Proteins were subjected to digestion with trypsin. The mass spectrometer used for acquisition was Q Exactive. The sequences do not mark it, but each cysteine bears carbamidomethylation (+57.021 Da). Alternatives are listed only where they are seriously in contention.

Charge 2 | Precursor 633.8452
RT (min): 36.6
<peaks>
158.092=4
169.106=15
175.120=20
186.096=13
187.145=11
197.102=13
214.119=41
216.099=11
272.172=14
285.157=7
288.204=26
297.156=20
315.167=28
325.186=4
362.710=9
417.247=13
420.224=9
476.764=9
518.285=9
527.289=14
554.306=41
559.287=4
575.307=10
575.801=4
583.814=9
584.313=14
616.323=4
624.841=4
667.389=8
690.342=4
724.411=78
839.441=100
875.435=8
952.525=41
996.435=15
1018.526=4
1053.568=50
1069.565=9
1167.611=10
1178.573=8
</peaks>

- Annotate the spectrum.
  175.12 y1 +R
288.20 y2 +I
417.25 y3 +E
554.31 y4 +H
667.39 y5 +I
724.41 y6 +G
362.71 y6^2+
839.44 y7 +D
420.22 y7^2+
952.53 y8 +L
476.76 y8^2+
1053.57 y9 +T
527.29 y9^2+
1167.61 y10 +N
584.31 y10^2+
214.12 b2 +VN
315.17 b3 +T
158.09 y1-17
518.29 y9-18^2+
575.31 y10-18^2+
575.80 y10-17^2+
297.16 b3-18
624.84 prec-18^2+
216.10 int NT

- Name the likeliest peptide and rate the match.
  VNTLDGIHEIR
Conf.: 99%

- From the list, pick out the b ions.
  b2 and b3.

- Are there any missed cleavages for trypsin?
  None present.

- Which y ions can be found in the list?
  y1, y2, y3, y4, y5, y6, y7, y8, y9 and y10.